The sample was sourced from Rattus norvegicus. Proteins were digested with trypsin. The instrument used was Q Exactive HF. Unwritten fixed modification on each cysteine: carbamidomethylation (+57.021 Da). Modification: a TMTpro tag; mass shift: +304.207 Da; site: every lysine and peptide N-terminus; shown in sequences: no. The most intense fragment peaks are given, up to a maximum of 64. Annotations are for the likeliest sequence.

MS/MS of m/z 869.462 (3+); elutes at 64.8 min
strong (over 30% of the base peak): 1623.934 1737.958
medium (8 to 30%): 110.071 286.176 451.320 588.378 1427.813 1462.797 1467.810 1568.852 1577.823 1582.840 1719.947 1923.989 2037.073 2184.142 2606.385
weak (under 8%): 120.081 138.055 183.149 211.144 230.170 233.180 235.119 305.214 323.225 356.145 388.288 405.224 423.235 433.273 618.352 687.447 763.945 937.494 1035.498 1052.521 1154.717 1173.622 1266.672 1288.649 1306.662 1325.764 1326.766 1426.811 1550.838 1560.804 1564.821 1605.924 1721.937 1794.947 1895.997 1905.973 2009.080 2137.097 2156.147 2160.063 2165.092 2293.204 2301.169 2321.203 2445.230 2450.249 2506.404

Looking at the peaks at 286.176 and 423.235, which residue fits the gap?
Delta = 137.059; match: histidine (H) (residue mass 137.059).

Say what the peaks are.
286.176: y3+
423.235: y4+
433.273: b1+
618.352: b4+
1035.498: b8+
1467.810: b9+
1568.852: b10+
1794.947: b12+
1923.989: b13+
2037.073: b14+
2184.142: b15+
2321.203: b16+
405.224: y4-H2O+
1550.838: b10-H2O+
1905.973: b13-H2O+
1895.997: a13+
2009.080: a14+
2156.147: a15+
2293.204: a16+
2606.385: parent+
356.145: PEE internal
110.071: imm H
120.081: imm F
305.214: tag ion

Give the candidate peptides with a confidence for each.
QGGASQSDKTPEELFHPLG, secure

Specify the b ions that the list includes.
b1, b4, b8, b9, b10, b12, b13, b14, b15 and b16.